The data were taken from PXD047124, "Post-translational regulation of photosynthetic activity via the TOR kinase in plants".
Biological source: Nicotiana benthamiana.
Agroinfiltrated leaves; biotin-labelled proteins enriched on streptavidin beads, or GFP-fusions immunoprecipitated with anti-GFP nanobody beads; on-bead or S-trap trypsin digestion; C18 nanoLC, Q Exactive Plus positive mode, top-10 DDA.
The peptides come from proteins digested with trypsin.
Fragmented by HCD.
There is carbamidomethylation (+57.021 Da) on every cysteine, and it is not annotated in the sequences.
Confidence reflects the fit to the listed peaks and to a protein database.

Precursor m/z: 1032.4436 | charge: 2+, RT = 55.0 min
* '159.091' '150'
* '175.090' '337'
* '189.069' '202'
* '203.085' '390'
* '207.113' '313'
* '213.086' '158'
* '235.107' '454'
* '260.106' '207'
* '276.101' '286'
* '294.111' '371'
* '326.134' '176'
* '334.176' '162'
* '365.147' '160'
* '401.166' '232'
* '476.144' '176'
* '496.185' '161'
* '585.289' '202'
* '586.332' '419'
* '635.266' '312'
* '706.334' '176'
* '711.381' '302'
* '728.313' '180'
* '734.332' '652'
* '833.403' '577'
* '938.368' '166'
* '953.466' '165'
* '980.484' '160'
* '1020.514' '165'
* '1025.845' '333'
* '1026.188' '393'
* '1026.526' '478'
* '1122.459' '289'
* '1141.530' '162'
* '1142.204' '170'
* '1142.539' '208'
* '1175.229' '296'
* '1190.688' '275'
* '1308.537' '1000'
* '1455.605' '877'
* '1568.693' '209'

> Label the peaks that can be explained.
internal MA-CO at 175.090 | internal MG at 189.069 | internal MA at 203.085 | a2 at 207.113 | b2 at 235.107 | internal VC at 260.106 | y3-H2O at 276.101 | y3 at 294.111 | b3 at 334.176 | y4 at 365.147 | internal VGED at 401.166 | internal CEGE at 476.144 | y5 at 496.185 | b6 at 635.266 | a7 at 706.334 | b7 at 734.332 | b8 at 833.403 | b10 at 1122.459 | b12 at 1308.537 | b13 at 1455.605 | b14 at 1568.693

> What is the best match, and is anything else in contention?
{"AYVGEDVVCEGEFLMAMGS": "99%"}